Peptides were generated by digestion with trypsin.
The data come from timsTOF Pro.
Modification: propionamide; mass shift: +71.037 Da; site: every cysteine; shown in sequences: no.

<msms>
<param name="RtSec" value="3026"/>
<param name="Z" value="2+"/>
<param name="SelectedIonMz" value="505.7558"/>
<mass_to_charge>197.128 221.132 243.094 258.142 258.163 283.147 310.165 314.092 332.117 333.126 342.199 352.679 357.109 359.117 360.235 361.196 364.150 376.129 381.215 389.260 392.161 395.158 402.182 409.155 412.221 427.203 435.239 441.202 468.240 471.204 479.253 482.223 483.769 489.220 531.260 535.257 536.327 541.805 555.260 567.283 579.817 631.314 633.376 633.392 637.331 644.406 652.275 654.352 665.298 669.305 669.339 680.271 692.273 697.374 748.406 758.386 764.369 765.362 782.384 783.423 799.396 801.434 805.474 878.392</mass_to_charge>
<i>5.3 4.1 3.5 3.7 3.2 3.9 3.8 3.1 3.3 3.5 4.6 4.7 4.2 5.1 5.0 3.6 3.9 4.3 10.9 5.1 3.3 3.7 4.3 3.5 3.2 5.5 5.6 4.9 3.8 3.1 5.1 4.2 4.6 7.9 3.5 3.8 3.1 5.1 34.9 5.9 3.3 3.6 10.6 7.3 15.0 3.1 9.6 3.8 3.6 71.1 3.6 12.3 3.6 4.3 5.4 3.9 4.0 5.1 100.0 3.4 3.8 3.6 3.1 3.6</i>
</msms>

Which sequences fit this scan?
DLLNCSFK 99%

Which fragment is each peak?
y3 (381.215); y4 (555.260); y5 (669.305); y6 (782.384); b3 (342.199); y5-NH3 (652.275); y6-H2O (764.369); y6-NH3 (765.362); internal NCS (376.129); internal LNC (402.182); internal CSF (409.155)

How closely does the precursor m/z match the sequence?
Theoretical m/z = 505.7524, thus error = +6.7 ppm.